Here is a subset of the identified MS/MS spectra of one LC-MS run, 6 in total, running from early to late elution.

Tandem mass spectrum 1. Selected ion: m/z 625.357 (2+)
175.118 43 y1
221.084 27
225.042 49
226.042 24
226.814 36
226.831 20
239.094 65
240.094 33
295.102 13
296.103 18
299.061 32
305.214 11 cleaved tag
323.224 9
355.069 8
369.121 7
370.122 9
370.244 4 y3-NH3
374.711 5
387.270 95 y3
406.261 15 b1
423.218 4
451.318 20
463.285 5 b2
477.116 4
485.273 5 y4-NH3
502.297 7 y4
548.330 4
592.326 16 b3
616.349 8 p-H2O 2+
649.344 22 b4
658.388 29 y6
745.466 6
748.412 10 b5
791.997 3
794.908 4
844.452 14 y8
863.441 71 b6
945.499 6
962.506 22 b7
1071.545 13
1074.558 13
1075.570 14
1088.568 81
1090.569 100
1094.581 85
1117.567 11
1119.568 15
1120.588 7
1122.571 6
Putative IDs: {"(+304.21)-TGEGVDVLR": 0.99}

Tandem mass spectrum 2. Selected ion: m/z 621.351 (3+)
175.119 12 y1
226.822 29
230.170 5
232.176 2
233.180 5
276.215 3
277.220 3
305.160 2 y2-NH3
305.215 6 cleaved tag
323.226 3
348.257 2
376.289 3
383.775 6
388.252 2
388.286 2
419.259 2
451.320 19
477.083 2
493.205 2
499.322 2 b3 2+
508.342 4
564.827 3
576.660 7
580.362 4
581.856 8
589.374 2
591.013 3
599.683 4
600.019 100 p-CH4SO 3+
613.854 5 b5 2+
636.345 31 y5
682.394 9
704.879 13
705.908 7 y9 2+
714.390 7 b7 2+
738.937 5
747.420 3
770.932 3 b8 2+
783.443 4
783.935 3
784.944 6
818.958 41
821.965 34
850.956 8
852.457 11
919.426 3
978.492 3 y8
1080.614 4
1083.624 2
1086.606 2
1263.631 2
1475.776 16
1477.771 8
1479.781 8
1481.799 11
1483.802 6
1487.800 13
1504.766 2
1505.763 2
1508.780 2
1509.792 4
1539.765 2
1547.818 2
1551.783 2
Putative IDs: {"(+304.21)-M(+15.99)K(+304.21)LNDSNLFR": 0.90}

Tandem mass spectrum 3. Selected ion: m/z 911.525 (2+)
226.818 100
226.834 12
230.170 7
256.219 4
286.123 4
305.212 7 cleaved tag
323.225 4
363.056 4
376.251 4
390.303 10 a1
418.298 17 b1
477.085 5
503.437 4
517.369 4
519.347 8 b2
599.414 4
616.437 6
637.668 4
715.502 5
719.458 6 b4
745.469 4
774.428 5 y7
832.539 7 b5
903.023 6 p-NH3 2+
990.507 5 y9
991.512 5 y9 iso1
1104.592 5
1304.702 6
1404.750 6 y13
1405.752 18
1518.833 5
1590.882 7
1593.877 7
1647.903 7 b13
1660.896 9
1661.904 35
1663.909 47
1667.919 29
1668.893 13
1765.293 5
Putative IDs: {"(+304.21)-LTSLLSEQGIMVAR": 0.90}

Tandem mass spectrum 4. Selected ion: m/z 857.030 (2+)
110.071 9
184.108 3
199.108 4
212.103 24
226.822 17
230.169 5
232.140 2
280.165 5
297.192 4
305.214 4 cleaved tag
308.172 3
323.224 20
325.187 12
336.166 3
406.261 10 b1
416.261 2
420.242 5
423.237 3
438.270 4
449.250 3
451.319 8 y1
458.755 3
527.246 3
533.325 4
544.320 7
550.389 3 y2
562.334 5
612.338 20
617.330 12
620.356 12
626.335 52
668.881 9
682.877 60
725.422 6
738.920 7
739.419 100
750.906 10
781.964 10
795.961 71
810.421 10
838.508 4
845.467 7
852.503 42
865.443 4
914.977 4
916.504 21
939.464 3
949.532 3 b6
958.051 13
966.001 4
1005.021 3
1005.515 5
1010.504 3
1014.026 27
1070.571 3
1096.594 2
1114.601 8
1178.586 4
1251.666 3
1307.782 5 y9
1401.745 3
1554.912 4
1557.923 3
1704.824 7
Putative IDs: {"(+304.21)-TPADFLTLVK(+304.21)": 0.85, "anything else": 0.15}

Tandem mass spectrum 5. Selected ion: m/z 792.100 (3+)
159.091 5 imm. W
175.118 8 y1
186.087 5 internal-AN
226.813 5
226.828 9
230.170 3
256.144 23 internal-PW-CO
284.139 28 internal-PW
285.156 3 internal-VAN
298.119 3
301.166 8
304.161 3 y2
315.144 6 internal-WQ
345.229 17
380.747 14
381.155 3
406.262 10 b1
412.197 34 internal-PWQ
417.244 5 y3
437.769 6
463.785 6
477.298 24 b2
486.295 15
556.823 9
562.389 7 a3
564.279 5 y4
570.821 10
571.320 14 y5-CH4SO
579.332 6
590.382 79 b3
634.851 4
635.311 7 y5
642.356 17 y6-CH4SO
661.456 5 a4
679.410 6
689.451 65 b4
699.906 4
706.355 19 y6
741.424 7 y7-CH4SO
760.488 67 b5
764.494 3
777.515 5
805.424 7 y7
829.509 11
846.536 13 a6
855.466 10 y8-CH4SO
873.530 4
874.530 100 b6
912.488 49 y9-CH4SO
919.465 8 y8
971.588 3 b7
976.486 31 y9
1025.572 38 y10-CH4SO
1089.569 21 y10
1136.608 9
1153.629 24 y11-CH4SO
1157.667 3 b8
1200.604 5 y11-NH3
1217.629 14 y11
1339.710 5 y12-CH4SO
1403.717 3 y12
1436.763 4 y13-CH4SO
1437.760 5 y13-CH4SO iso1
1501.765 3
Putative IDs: {"(+304.21)-TALVANPWQLGNVAAM(+15.99)LER": 0.99}

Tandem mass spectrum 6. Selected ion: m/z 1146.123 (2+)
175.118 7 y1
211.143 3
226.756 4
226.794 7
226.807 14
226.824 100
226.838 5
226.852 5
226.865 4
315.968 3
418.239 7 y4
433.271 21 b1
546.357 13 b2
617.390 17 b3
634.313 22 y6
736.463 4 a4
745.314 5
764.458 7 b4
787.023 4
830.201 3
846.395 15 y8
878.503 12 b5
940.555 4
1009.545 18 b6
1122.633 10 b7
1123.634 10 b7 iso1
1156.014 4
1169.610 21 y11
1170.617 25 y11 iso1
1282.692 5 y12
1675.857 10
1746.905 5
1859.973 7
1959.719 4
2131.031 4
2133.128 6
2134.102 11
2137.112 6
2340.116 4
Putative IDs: {"(+304.21)-QLAFNMLPLLPDSEGSVR": 0.99}

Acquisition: The peptides come from proteins digested with trypsin. The experiment used Orbitrap Fusion Lumos as its mass spectrometer.